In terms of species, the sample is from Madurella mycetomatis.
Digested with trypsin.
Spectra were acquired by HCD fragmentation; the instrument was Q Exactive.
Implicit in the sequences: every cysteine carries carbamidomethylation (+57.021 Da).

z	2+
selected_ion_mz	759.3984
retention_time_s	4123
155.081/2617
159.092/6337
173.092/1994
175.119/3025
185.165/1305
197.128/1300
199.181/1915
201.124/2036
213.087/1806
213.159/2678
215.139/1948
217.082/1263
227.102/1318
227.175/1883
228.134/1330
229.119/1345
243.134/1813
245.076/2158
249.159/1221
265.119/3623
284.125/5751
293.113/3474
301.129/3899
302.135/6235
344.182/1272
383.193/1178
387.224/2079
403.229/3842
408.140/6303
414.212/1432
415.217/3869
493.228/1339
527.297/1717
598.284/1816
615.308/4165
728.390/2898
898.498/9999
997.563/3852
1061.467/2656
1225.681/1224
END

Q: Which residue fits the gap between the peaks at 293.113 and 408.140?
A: The two peaks differ by 115.027; this matches aspartate (D), residue mass 115.027.

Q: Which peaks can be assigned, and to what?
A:
* 175.119 = y1 +R
* 403.229 = y3 +VE
* 615.308 = y5 +PD
* 728.390 = y6 +I
* 898.498 = y8 +GI
* 997.563 = y9 +V
* 1225.681 = y11 +DL
* 293.113 = b2 +YE
* 408.140 = b3 +D
* 598.284 = y5-NH3
* 265.119 = a2

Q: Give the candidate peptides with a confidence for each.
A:
1) YEDLVGIIPDVER [99%]

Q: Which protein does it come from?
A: Tripeptidyl aminopeptidase (MMYC01_210541, A0A175VPI1), residues 368 to 380.

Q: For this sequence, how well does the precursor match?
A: The error is +3.2 ppm relative to the theoretical m/z of 759.3959.

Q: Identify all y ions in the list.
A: y1, y3, y5, y6, y8, y9 and y11.